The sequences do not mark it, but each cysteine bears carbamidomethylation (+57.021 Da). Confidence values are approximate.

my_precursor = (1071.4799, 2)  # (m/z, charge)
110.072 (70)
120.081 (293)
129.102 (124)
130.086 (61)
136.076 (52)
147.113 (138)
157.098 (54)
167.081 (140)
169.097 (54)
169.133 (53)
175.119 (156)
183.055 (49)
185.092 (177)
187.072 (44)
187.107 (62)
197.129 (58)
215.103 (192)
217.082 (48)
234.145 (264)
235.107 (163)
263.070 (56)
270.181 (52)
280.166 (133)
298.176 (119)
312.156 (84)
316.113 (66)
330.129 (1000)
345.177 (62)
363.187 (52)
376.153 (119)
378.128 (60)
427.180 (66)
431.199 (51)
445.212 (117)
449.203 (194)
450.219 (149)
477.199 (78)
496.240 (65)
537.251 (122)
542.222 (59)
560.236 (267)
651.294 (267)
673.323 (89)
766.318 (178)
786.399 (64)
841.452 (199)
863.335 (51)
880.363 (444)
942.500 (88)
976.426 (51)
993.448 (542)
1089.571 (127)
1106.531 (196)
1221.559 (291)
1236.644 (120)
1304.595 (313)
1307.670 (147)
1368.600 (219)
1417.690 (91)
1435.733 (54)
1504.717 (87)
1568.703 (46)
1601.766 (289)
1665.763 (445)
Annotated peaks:
y1: 147.11
y2: 234.15
y3: 363.19
y4: 450.22
y5: 537.25
y6: 651.29
y7: 766.32
y8: 880.36
y9: 993.45
y10: 1106.53
y11: 1221.56
y12: 1368.60
y14: 1568.70
y15: 1665.76
b2: 215.10
b3: 330.13
b4: 477.20
y1-H2O: 129.10
y1-NH3: 130.09
y3-H2O: 345.18
y8-NH3: 863.34
y9-NH3: 976.43
y12-CH4SO: 1304.60
y13-CH4SO: 1417.69
y14-CH4SO: 1504.72
y15-CH4SO: 1601.77
a2: 187.11
a4: 449.20
int. PS-CO: 157.10
int. PS-H2O: 167.08
int. PS: 185.09
int. SE: 217.08
int. M[+15.9949]D: 263.07
int. PSI-H2O: 280.17
int. PSI: 298.18
int. IM[+15.9949]D: 376.15
int. DDF: 378.13
int. PSIM[+15.9949]: 445.21
int. PSIM[+15.9949]D: 560.24
int. PSIM[+15.9949]DI: 673.32
imm. F: 120.08
Top hit: VDDFPSIM[+15.9949]DILNDNSSESK (0.99)
Calculated monoisotopic mass: 2140.9470 Da
Precursor error: -0.8 ppm
Bond coverage: 16 of 18
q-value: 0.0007
Measured neutral mass: 2140.945 Da
Order taken from the database: V1-D2, S6-I7

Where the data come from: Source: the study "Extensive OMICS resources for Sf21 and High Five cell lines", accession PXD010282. The study covers Spodoptera frugiperda and Trichoplusia ni. Sample conditions: strain: Sf21; material: cells; extract: tryptic peptides, high pH reversed-phase prefractionated; method: MaxQuant Andromeda peak list, HCD FTMS. Protease for the digest: trypsin. Where isotope peaks gave a fragment's charge, it was converted to its singly charged m/z.